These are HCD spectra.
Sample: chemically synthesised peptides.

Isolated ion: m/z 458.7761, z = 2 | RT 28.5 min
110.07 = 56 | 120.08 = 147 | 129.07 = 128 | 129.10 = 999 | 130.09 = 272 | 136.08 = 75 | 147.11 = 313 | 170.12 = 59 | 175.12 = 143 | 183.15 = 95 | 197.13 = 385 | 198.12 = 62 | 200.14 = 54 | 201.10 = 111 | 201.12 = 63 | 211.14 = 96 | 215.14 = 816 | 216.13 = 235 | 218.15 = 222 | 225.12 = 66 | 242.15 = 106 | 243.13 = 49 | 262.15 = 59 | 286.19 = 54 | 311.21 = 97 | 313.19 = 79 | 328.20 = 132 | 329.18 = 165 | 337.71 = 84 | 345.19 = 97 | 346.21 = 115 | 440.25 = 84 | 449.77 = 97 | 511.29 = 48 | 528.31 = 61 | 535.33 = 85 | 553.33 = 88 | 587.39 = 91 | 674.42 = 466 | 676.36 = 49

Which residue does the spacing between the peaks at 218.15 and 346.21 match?
Gap: 128.06 | Match: glutamine (Q) | Residue mass: 128.06

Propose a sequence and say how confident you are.
EISKLQAK
ID confidence: 99%

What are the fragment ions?
129.10: y(1)-18, 130.09: y(1)-17, 147.11: y(1), 198.12: int. SK-18, 200.14: y(2)-18, 201.12: y(2)-17, 215.14: a(2), 216.13: int. SK, 218.15: y(2), 225.12: b(2)-18, 242.15: int. LQ, 243.13: b(2), 313.19: int. LQA, 328.20: y(3)-18, 329.18: y(3)-17, 337.71: y(6)^2+, 346.21: y(3), 440.25: b(4)-18, 449.77: precursor-18^2+, 553.33: b(5)-18, 587.39: y(5), 674.42: y(6)

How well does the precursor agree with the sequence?
The m/z calculates to 458.7767, so the error is -1.4 ppm.

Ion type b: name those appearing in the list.
b2.

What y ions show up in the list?
y1, y2, y3, y5 and y6.